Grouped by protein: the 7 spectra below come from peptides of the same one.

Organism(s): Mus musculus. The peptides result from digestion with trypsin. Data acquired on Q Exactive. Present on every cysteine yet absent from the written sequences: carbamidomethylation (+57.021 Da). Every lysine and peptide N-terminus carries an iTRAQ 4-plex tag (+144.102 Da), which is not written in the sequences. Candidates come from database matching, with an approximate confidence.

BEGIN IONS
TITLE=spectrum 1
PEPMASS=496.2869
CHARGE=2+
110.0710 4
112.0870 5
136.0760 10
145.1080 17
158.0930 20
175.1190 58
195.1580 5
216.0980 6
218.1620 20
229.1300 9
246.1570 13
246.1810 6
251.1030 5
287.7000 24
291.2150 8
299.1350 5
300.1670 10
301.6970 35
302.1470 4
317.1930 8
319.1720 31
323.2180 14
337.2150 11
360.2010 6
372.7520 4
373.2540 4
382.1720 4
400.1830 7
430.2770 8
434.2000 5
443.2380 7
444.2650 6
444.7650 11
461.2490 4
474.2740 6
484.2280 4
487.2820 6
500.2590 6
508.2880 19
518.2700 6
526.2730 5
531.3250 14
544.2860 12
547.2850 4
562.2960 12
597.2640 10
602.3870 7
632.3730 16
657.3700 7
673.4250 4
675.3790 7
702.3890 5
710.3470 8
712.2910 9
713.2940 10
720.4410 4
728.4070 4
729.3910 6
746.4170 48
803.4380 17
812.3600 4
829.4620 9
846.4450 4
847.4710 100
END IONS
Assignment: TNTTIAAR (near certain, 99%)
Annotated peaks: 175.1190 y1 | 317.1930 y3 | 430.2770 y4 | 531.3250 y5 | 632.3730 y6 | 246.1570 b1 | 360.2010 b2 | 461.2490 b3 | 562.2960 b4 | 675.3790 b5 | 746.4170 b6 | 158.0930 y1-NH3 | 229.1300 y2-NH3 | 300.1670 y3-NH3 | 443.2380 b3-H2O | 544.2860 b4-H2O | 657.3700 b5-H2O | 728.4070 b6-H2O | 729.3910 b6-NH3 | 218.1620 a1 | 487.2820 prec-H2O(2+) | 112.0870 imm. R-NH3 | 145.1080 cleaved tag

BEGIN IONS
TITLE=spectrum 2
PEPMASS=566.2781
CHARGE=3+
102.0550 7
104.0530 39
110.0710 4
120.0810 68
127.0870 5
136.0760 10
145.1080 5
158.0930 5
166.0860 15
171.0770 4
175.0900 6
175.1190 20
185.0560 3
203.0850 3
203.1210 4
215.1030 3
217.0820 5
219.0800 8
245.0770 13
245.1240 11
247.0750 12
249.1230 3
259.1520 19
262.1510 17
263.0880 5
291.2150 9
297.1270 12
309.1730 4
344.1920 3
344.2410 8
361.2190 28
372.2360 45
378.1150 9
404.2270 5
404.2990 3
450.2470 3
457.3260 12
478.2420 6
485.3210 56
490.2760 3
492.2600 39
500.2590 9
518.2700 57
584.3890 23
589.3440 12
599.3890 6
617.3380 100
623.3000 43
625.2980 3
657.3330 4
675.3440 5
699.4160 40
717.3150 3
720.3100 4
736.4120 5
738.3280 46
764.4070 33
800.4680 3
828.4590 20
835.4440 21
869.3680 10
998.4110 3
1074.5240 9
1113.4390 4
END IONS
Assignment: NILVDEMDMMVSR (near certain, 99%)
Annotated peaks: 175.1190 y1 | 262.1510 y2 | 361.2190 y3 | 492.2600 y4 | 623.3000 y5 | 738.3280 y6 | 869.3680 y7 | 998.4110 y8 | 1113.4390 y9 | 259.1520 b1 | 372.2360 b2 | 485.3210 b3 | 584.3890 b4 | 699.4160 b5 | 828.4590 b6 | 1074.5240 b8 | 158.0930 y1-NH3 | 245.1240 y2-NH3 | 344.1920 y3-NH3 | 720.3100 y6-H2O | 344.2410 a2 | 457.3260 a3 | 800.4680 a6 | 215.1030 int VD | 217.0820 int DE-CO | 219.0800 int MD-CO | 245.0770 int DE | 247.0750 int MD | 263.0880 int MM | 378.1150 int MDM | 102.0550 imm. E | 104.0530 imm. M | 145.1080 cleaved tag

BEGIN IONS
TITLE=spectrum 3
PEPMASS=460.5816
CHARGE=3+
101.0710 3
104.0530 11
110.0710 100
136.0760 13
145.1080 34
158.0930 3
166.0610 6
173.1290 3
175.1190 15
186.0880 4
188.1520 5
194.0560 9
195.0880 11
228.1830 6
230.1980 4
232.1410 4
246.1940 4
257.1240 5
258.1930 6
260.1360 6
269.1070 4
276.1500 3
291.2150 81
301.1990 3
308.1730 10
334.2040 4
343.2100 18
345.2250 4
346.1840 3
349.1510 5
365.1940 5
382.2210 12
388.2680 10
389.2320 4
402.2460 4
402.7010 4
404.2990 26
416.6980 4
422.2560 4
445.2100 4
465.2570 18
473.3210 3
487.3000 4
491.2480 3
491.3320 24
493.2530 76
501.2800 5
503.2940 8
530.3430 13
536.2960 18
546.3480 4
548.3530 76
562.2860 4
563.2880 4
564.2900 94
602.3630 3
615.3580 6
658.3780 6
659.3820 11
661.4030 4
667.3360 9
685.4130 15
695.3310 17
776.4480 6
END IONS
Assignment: YGQAMHGSLK (near certain, 99%)
Annotated peaks: 291.2150 y1 | 404.2990 y2 | 491.3320 y3 | 548.3530 y4 | 685.4130 y5 | 343.2100 y5(2+) | 308.1730 b1 | 365.1940 b2 | 493.2530 b3 | 564.2900 b4 | 695.3310 b5 | 416.6980 b6(2+) | 445.2100 b7(2+) | 473.3210 y3-H2O | 530.3430 y4-H2O | 334.2040 y5-H2O(2+) | 465.2570 a3 | 536.2960 a4 | 667.3360 a5 | 158.0930 int GQ-CO | 186.0880 int GQ | 195.0880 int HG | 257.1240 int GQA | 269.1070 int MH | 101.0710 imm. Q | 104.0530 imm. M | 110.0710 imm. H | 136.0760 imm. Y | 145.1080 cleaved tag

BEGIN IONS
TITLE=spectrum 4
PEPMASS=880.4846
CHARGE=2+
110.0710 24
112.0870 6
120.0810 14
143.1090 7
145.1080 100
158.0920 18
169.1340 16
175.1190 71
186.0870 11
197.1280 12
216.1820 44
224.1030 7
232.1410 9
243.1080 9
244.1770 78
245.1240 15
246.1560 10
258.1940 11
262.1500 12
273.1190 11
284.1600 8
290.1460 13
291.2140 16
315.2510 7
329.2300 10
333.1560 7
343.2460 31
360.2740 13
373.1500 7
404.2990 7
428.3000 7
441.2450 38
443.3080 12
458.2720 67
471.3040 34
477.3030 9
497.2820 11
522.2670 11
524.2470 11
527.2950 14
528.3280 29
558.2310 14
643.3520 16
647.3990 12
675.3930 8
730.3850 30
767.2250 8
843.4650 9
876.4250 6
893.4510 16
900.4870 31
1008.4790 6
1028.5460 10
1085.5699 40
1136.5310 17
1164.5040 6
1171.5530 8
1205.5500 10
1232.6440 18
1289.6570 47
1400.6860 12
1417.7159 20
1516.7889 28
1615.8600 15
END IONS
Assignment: VVQGFGQGISGQPVSR (near certain, 99%)
Annotated peaks: 175.1190 y1 | 262.1500 y2 | 458.2720 y4 | 643.3520 y6 | 730.3850 y7 | 843.4650 y8 | 900.4870 y9 | 1028.5460 y10 | 1085.5699 y11 | 1232.6440 y12 | 1289.6570 y13 | 1417.7159 y14 | 1516.7889 y15 | 244.1770 b1 | 343.2460 b2 | 471.3040 b3 | 528.3280 b4 | 675.3930 b5 | 158.0920 y1-NH3 | 245.1240 y2-NH3 | 441.2450 y4-NH3 | 1400.6860 y14-NH3 | 216.1820 a1 | 315.2510 a2 | 443.3080 a3 | 647.3990 a5 | 169.1340 int PV-CO | 186.0870 int QG | 197.1280 int PV | 243.1080 int GQG | 273.1190 int SGQ | 284.1600 int PVS | 333.1560 int QGF | 112.0870 imm. R-NH3 | 120.0810 imm. F | 145.1080 cleaved tag

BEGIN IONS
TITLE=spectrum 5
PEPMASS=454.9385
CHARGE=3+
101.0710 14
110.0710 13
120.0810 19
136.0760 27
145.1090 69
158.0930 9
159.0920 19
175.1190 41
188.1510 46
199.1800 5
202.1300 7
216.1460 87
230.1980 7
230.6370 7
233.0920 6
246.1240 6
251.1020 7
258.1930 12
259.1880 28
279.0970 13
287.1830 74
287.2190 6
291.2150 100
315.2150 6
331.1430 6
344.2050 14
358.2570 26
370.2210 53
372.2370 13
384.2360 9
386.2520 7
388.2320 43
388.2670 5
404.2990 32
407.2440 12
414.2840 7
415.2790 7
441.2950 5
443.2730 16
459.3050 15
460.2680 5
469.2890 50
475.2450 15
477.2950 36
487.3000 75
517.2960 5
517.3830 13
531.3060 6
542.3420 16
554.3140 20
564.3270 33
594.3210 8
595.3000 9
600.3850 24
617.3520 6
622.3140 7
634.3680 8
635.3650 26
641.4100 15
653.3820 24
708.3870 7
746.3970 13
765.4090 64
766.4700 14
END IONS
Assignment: AATVIQASWK (near certain, 99%)
Annotated peaks: 291.2150 y1 | 477.2950 y2 | 564.3270 y3 | 635.3650 y4 | 216.1460 b1 | 287.1830 b2 | 388.2320 b3 | 487.3000 b4 | 600.3850 b5 | 460.2680 y2-NH3 | 230.6370 y2-NH3(2+) | 617.3520 y4-H2O | 746.3970 y5-NH3 | 370.2210 b3-H2O | 469.2890 b4-H2O | 188.1510 a1 | 259.1880 a2 | 459.3050 a4 | 101.0710 imm. Q | 159.0920 imm. W | 145.1090 cleaved tag

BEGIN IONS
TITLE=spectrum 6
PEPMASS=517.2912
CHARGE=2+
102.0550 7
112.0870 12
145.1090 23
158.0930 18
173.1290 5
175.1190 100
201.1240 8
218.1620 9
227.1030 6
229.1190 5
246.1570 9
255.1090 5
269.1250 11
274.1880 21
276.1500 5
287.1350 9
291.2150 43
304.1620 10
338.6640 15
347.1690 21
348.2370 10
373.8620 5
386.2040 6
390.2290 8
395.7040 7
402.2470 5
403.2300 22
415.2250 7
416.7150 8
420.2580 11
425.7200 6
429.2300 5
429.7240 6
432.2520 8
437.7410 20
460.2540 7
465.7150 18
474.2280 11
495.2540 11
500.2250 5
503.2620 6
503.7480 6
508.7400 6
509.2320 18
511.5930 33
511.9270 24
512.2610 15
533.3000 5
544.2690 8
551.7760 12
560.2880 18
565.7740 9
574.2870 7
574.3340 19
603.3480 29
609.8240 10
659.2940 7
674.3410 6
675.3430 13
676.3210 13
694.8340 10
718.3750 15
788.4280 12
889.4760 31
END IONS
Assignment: TLSQGEVR (near certain, 99%)
Annotated peaks: 175.1190 y1 | 274.1880 y2 | 403.2300 y3 | 460.2540 y4 | 675.3430 y6 | 788.4280 y7 | 246.1570 b1 | 574.3340 b4 | 158.0930 y1-NH3 | 386.2040 y3-NH3 | 218.1620 a1 | 102.0550 imm. E | 112.0870 imm. R-NH3 | 145.1090 cleaved tag

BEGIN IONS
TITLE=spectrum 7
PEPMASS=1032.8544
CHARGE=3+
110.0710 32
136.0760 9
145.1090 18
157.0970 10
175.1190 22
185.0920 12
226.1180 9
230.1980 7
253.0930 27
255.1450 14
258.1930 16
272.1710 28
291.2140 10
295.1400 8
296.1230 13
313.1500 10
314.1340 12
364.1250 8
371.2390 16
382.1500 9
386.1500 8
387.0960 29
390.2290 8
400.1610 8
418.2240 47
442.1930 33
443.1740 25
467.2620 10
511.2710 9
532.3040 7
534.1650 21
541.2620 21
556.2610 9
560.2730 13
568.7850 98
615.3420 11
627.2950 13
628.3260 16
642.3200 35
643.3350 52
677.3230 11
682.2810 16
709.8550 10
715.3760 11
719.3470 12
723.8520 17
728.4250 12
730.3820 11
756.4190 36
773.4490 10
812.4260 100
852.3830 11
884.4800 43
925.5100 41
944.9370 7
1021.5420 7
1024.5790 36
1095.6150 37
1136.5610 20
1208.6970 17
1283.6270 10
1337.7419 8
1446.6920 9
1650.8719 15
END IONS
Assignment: LCPQLQHDFYPSEELAVLPSQEVPR (near certain, 99%)
Annotated peaks: 175.1190 y1 | 272.1710 y2 | 371.2390 y3 | 715.3760 y6 | 812.4260 y7 | 925.5100 y8 | 1024.5790 y9 | 1095.6150 y10 | 1208.6970 y11 | 1337.7419 y12 | 1650.8719 y15 | 258.1930 b1 | 418.2240 b2 | 643.3350 b4 | 756.4190 b5 | 884.4800 b6 | 1021.5420 b7 | 511.2710 b7(2+) | 1136.5610 b8 | 568.7850 b8(2+) | 1283.6270 b9 | 642.3200 b9(2+) | 1446.6920 b10 | 723.8520 b10(2+) | 944.9370 b14(2+) | 255.1450 y2-NH3 | 560.2730 b8-NH3(2+) | 230.1980 a1 | 390.2290 a2 | 615.3420 a4 | 728.4250 a5 | 157.0970 int PS-CO | 185.0920 int PS | 226.1180 int PQ | 253.0930 int HD | 295.1400 int PSQ-H2O | 296.1230 int PSE-H2O | 313.1500 int PSQ | 314.1340 int PSE | 386.1500 int CPQ | 400.1610 int HDF | 442.1930 int PSQE | 443.1740 int PSEE | 467.2620 int PQLQ | 541.2620 int PSQEV | 556.2610 int PSEEL | 627.2950 int PSEELA | 719.3470 int PQLQHD | 110.0710 imm. H | 136.0760 imm. Y | 145.1090 cleaved tag

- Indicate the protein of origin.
  IQ domain-containing protein N (Iqcn, A0A1D5RMD1).

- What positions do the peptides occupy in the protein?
  LCPQLQHDFYPSEELAVLPSQEVPR (37-61), NILVDEMDMMVSR (73-85), AATVIQASWK (86-95), YGQAMHGSLK (256-265), TNTTIAAR (565-572), TLSQGEVR (958-965), VVQGFGQGISGQPVSR (1332-1347).

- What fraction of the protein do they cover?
  Of 1437 residues, they cover 90 (6%).